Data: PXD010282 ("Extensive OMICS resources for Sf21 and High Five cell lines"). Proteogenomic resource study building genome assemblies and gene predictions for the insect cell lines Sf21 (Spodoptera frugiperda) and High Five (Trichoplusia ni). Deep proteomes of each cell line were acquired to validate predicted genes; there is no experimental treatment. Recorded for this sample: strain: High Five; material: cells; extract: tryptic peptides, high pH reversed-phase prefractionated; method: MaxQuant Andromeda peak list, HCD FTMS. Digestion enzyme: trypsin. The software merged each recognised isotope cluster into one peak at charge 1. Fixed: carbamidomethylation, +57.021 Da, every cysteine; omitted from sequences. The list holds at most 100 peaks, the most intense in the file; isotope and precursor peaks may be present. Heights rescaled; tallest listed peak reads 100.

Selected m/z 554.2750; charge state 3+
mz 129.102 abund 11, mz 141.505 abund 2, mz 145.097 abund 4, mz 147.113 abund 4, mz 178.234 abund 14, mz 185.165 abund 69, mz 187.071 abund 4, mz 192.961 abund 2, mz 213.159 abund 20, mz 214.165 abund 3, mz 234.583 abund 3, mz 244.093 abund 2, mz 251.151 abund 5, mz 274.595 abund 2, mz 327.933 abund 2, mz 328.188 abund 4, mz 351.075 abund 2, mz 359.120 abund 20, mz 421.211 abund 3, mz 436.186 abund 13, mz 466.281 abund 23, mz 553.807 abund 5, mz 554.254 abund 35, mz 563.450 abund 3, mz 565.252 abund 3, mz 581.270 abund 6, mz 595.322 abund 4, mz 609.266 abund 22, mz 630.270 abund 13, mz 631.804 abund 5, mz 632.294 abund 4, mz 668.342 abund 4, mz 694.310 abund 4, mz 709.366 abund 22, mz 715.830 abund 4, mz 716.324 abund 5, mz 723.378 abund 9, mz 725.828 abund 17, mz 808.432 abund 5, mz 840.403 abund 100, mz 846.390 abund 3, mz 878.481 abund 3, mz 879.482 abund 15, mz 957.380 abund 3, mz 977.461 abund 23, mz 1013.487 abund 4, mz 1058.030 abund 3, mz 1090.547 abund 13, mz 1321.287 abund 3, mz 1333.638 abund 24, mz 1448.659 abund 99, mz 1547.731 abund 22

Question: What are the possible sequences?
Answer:
1) LVDAGDIHPIGHCEK, 99%

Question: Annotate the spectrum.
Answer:
ion	m/z
y1	147.113
y3	436.186
y5	630.270
y7	840.403
y8	977.461
y9	1090.547
y11++	631.804
y12	1333.638
y13	1448.659
y14	1547.731
b2	213.159
b3	328.188
y1-H2O	129.102
y13-H2O++	715.830
y13-NH3++	716.324
a2	185.165
int(DA)	187.071
int(DAG)	244.093
int(IH)	251.151
int(DAGD)	359.120
int(PIGHC)	565.252
b2 iso1	214.165

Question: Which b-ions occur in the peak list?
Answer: b2 and b3.